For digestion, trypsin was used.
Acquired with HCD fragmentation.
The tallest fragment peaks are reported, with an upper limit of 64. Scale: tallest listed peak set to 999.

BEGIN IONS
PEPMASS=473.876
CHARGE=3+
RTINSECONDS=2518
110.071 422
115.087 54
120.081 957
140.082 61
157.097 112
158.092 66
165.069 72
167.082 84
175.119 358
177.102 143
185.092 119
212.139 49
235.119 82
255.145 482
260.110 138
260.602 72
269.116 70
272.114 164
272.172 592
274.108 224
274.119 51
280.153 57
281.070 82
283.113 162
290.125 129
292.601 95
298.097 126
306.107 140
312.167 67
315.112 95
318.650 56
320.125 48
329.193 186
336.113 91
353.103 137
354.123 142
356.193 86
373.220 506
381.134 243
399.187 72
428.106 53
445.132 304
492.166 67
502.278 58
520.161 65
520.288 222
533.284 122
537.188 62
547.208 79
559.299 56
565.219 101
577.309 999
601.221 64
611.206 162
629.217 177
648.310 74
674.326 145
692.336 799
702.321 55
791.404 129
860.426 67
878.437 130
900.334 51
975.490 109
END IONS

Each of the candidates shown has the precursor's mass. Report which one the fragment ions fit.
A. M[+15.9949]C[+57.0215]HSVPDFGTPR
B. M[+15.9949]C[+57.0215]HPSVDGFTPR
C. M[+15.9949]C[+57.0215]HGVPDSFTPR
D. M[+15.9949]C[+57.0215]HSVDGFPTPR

Choice B, M[+15.9949]C[+57.0215]HPSVDGFTPR. For the b and y ions, the match counts are 7 for A, 13 for B, 8 for C and 5 for D.

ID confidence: 0.98
Identified fragments: y1 175.119; y2 272.172; y3 373.220; y4 520.288; y5 577.309; y6 692.336; y7 791.404; y8 878.437; y9 975.490; b3 445.132; b5 629.217; b5^2 315.112; b8 900.334; y1-NH3 158.092; y2-NH3 255.145; y3-NH3 356.193; y4-H2O 502.278; y5-H2O 559.299; y5-H2O^2 280.153; y6-H2O 674.326; y8-H2O 860.426; b3-CH4SO 381.134; b5-CH4SO 565.219; b5-H2O 611.206; b5-H2O^2 306.107; a5 601.221; internal-PS-CO 157.097; internal-PS-H2O 167.082; internal-PS 185.092; internal-HP 235.119; internal-C[+57.0215]H 298.097; internal-DGF 320.125; internal-PSVD 399.187; H immonium 110.071; F immonium 120.081